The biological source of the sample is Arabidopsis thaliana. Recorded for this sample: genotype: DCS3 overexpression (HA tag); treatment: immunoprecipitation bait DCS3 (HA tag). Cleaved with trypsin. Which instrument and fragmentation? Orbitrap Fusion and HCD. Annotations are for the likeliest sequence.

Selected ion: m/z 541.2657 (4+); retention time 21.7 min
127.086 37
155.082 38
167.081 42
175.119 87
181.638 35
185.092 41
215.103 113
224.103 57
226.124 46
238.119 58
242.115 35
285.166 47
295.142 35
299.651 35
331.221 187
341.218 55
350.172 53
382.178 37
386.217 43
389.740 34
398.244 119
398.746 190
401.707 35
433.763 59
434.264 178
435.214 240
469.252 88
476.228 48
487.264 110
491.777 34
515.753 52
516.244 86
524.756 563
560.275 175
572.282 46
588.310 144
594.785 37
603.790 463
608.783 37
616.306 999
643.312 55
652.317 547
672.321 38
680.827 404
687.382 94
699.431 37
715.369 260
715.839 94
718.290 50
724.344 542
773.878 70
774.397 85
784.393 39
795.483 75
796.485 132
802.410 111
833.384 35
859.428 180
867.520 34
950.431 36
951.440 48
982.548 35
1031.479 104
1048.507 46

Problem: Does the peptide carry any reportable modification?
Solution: Nope.

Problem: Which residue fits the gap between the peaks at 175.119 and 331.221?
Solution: Gap: 156.102 | Match: arginine (R) | Residue mass: 156.101

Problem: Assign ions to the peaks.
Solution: 175.119 y1 +R; 331.221 y2 +R; 476.228 y8++; 1048.507 y9 +P; 524.756 y9++; 350.172 y9+++; 560.275 y10++ +A; 603.790 y11++ +S; 652.317 y12++ +P; 435.214 y12+++; 680.827 y13++ +G; 724.344 y14++ +S; 773.878 y15++ +V; 285.166 b2 +RQ; 386.217 b3 +T; 487.264 b4 +T; 616.306 b5 +E; 715.369 b6 +V; 802.410 b7 +S; 401.707 b7++; 859.428 b8 +G; 833.384 y7-NH3; 1031.479 y9-NH3; 515.753 y9-H2O++; 594.785 y11-H2O++; 643.312 y12-H2O++; 672.321 y13-NH3++; 469.252 b4-H2O; 299.651 b5-H2O++; 784.393 b7-H2O; 588.310 a5; 687.382 a6; 127.086 internal GP-CO; 155.082 internal GP; 167.081 internal PS-H2O; 185.092 internal PS; 224.103 internal SGP-H2O; 242.115 internal SGP

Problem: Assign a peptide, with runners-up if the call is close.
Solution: RQTTEVSGPSAPTSSETDRR 99%

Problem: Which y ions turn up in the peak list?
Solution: y1, y2, y8, y9, y10, y11, y12, y13, y14 and y15.